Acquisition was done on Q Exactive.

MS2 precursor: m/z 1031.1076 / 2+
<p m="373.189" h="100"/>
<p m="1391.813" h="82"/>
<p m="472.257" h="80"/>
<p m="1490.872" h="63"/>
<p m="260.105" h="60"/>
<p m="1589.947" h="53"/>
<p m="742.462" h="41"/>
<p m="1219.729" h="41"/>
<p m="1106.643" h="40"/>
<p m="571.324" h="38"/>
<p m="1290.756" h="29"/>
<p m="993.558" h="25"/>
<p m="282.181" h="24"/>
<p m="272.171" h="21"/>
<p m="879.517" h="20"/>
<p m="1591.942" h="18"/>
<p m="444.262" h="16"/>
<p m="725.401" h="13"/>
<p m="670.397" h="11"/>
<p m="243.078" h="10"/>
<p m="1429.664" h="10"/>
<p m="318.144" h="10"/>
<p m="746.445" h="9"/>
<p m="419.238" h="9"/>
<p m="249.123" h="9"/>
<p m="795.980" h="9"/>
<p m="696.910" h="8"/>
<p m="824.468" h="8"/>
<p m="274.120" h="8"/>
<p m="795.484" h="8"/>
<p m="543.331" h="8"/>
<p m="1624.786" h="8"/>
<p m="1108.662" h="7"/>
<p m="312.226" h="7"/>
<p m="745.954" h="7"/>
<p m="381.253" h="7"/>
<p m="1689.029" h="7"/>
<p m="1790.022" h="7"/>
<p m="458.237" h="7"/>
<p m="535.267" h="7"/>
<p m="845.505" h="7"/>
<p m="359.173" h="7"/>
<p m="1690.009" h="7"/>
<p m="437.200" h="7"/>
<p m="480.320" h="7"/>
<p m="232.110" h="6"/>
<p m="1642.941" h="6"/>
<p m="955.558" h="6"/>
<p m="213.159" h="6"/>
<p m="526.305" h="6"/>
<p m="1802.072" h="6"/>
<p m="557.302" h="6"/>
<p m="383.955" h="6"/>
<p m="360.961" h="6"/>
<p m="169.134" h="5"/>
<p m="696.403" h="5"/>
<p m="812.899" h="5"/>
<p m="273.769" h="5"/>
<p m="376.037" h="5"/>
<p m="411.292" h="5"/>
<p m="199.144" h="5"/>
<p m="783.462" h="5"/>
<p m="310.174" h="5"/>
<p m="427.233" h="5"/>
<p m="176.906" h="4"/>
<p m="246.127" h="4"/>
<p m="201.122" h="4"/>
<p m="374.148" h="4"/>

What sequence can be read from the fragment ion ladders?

With m/z 1031.1076 and charge 2+, the precursor has a neutral mass of 2060.201 Da.

The y-ion series, read from the C-terminus, with a start of 19.018 (water plus a proton):
y2 272.171: +253.153 = possibly P + R
y3 419.238: +147.067 = F
y(n) 742.462: +323.224 = a gap that this step does not resolve
y(n) 879.517: +137.055 = H
y(n) 993.558: +114.041 = N
y(n) 1106.643: +113.085 = L/I
y(n) 1219.729: +113.086 = L/I
y(n) 1290.756: +71.027 = A
y(n) 1391.813: +101.057 = T
y(n) 1490.872: +99.059 = V
y(n) 1589.947: +99.075 = V
y(n) 1689.029: +99.082 = V
MH+ - last y ion: 372.18 = a gap that this step does not resolve

b series, N-terminal end first, starting from the mass of a proton (1.007):
b2 260.105: +259.098 = possibly C(+57.02) + V, or M + Q
b3 373.189: +113.084 = L/I
b4 472.257: +99.068 = V
b5 571.324: +99.067 = V
b6 670.397: +99.073 = V
b(n) 955.558: +285.161 = possibly E + R, or V + W
b(n) 1790.022: +834.464 = a gap that this step does not resolve
Step from the final b ion to the whole peptide (MH+ - H2O): 253.18 = a gap that this step does not resolve

So far the sequence reads <259.098>LVVVTALLNH<323.224>F<253.153>, with masses in place of the unread parts. Any L could be I.

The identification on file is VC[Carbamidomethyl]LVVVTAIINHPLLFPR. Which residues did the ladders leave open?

Gap 259.098 -> VC[Carbamidomethyl] (259.099)
Gap 323.224 -> PLL (323.221)
Gap 253.153 -> PR (253.154)
The peptide's calculated mass is 2060.197 Da.

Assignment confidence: 99%
Peaks accounted for: internal VV = 199.144, internal VT = 201.122, internal LV = 213.159, a2 = 232.110, internal C[Carbamidomethyl]L-CO = 246.127, b2 = 260.105, y2 = 272.171, internal C[Carbamidomethyl]L = 274.120, internal LVV = 312.226, b3 = 373.189, internal LVVV = 411.292, y3 = 419.238, a4 = 444.262, b4 = 472.257, a5 = 543.331, b5 = 571.324, b6 = 670.397, y12²⁺ = 696.403, y12²⁺ isotope = 696.910, y6 = 742.462, y13²⁺ = 745.954, y13²⁺ isotope = 746.445, y14²⁺ = 795.484, y14²⁺ isotope = 795.980, b8-H2O = 824.468, y7 = 879.517, b9 = 955.558, y8 = 993.558, y9 = 1106.643, y10 = 1219.729, y11 = 1290.756, y12 = 1391.813, y13 = 1490.872, y14 = 1589.947, b15 = 1642.941, y15 = 1689.029, y15 isotope = 1690.009, b16 = 1790.022, y16 = 1802.072